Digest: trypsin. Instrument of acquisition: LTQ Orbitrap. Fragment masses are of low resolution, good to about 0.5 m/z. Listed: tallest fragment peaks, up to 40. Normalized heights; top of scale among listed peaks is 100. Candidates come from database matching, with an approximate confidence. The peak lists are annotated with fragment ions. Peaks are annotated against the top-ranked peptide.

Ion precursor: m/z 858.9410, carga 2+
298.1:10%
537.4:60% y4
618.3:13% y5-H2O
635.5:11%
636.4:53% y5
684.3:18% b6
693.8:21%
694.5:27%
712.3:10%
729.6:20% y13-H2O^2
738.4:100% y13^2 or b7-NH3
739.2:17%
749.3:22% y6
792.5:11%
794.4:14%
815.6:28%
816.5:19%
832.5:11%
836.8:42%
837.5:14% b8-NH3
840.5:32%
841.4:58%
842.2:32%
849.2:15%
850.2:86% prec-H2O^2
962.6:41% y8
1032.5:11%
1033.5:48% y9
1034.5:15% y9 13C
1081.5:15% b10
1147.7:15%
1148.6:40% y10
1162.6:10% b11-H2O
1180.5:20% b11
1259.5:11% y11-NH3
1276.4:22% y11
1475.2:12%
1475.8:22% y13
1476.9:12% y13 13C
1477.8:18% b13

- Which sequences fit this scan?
  LQAQQDAVNIVC[+57.0215]HSK[+6.0201] 99%